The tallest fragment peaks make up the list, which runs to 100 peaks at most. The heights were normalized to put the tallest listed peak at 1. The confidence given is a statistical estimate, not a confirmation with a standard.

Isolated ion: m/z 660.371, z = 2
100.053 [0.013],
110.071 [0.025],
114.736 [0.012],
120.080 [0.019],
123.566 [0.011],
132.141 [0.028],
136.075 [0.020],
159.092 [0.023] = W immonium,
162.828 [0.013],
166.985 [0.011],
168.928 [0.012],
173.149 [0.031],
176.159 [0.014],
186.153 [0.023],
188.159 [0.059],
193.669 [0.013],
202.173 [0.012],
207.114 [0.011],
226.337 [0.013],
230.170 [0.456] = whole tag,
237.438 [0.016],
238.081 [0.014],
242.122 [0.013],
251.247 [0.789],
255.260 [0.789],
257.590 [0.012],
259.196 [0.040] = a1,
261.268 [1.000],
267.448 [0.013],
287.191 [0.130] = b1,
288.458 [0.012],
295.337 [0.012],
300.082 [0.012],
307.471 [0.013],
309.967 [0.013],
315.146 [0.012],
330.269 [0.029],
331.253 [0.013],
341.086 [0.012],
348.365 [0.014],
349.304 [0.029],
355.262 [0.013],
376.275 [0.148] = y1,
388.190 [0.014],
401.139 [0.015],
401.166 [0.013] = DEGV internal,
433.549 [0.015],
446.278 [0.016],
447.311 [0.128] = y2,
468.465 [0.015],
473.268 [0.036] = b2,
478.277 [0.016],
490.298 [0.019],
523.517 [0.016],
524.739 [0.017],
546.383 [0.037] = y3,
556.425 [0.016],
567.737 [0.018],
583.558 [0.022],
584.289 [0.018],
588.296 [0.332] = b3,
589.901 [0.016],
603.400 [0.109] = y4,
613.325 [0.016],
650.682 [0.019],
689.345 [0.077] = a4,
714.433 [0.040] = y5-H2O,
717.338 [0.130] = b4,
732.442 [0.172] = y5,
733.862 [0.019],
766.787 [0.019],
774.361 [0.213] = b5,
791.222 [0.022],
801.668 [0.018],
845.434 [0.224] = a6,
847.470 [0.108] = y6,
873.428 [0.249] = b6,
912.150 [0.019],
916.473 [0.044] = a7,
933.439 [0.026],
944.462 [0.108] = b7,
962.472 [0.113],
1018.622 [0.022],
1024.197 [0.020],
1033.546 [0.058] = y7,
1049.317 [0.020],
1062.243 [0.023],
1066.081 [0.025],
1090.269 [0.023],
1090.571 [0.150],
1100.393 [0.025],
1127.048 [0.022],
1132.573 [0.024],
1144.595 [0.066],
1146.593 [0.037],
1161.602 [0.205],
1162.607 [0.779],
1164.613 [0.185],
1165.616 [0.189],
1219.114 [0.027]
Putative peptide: (+229.16)-GWDEGVAK(+229.16), 0.99
Explained intensity: 34%
Bond coverage: 7 of 7
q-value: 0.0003
Taxon: Mytilus galloprovincialis

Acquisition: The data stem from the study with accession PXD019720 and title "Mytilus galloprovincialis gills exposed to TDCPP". The sample under study is from Mytilus galloprovincialis. Experimental condition: run type: fraction series; material: gills; mixed conditions: control, solvent control (acetone) and TDCPP 10 µg/L at 7 and 28 days; extract: high pH reversed-phase peptide fraction; fraction: fraction 4. Cleaved with trypsin. Mass spectrometer used: LTQ Orbitrap Elite.